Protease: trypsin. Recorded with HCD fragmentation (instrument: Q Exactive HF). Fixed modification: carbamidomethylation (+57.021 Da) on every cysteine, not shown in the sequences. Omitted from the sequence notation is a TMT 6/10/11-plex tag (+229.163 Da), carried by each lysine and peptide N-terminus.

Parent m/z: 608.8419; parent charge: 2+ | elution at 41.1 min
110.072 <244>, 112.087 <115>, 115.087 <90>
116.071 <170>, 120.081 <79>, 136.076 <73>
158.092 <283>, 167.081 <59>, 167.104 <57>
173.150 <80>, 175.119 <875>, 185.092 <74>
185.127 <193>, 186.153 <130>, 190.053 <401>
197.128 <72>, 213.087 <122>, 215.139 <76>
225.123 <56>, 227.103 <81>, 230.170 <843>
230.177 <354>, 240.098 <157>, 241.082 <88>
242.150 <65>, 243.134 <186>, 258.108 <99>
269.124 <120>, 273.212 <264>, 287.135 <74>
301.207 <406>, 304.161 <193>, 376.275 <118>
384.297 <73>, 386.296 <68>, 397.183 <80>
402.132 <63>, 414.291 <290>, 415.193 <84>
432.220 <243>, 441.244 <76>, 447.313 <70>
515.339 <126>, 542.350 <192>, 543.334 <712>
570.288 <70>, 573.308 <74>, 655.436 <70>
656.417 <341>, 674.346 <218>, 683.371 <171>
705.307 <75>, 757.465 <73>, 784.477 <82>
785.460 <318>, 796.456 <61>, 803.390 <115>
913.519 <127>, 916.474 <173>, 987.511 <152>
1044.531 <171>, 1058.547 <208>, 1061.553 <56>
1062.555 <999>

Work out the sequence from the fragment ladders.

The neutral mass of the precursor (m/z 608.8419, 2+) is 1215.669 Da.

y series, C-terminal end first, starting from the mass of water plus a proton (19.018):
y1 175.119: +156.101 = R
y2 304.161: +129.042 = E
y3 432.220: +128.059 = Q
y5 674.346: +242.126 = perhaps E + L/I (order unknown)
y6 803.390: +129.044 = E
y7 916.474: +113.084 = L/I
Remaining mass between the last y ion and MH+: 300.20 = A with the terminal +229.16

b ladder (N-terminus first), start = proton (1.007):
b1 301.207: +300.200 = A with the terminal +229.16
b2 414.291: +113.084 = L/I
b3 543.334: +129.043 = E
b4 656.417: +113.083 = L/I
b5 785.460: +129.043 = E
b6 913.519: +128.059 = Q
Delta mass, final b ion to full peptide (MH+ minus water): 285.15 = perhaps E + R, or V + W (order unknown)

So the match is ALELEQER, and its mass works out to 1215.666 Da. These steps cannot tell L from I.

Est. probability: 0.99
Labelled peaks: 112.087 imm R-NH3, 158.092 y1-NH3, 175.119 y1, 215.139 internal LE-CO, 225.123 internal LE-H2O, 230.170 whole tag, 240.098 internal EQ-H2O, 243.134 internal LE, 258.108 internal EQ, 273.212 a1, 287.135 y2-NH3, 301.207 b1, 304.161 y2, 386.296 a2, 414.291 b2, 415.193 y3-NH3, 432.220 y3, 515.339 a3, 543.334 b3, 656.417 b4, 674.346 y5, 757.465 a5, 785.460 b5, 803.390 y6, 913.519 b6, 916.474 y7